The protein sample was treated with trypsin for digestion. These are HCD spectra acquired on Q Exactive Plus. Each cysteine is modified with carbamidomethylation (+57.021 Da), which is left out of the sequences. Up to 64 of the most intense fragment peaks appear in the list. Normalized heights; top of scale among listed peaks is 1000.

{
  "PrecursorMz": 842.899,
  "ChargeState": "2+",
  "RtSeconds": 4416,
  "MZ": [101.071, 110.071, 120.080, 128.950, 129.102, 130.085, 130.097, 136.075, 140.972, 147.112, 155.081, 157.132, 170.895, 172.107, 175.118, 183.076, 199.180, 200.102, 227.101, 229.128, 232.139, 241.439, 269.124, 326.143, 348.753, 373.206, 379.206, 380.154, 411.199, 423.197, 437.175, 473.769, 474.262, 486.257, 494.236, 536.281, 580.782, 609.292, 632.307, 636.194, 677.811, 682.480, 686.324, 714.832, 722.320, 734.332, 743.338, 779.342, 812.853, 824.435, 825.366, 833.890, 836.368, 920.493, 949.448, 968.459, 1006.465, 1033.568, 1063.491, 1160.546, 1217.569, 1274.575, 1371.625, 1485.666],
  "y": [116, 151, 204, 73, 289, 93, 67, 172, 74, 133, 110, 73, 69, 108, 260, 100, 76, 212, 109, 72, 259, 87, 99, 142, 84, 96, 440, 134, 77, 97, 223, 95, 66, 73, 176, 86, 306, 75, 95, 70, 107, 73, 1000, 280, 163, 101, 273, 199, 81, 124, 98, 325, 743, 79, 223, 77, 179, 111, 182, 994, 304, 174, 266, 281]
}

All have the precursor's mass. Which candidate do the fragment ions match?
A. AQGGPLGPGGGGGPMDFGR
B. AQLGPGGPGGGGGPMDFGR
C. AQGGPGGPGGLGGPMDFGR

C (AQGGPGGPGGLGGPMDFGR). Ion types: b and y; matched: 15 for A, 10 for B and 22 for C.

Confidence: confident
Fragment ions:
101.071: immonium Q
120.080: immonium F
155.081: int(GP)
172.107: a2
175.118: y1
183.076: b2-NH3
200.102: b2
229.128: a3
232.139: y2
269.124: int(GGPG)
379.206: y3
411.199: b5
423.197: int(PGGPGG)
494.236: y4
580.782: y12++
609.292: y13++
677.811: y15-NH3++
686.324: y15++
714.832: y16++
722.320: y6
734.332: y17-H2O++
743.338: y17++
779.342: y7
833.890: parent-H2O++
836.368: y8
949.448: y9
1006.465: y10
1063.491: y11
1160.546: y12
1217.569: y13
1274.575: y14
1371.625: y15
1485.666: y17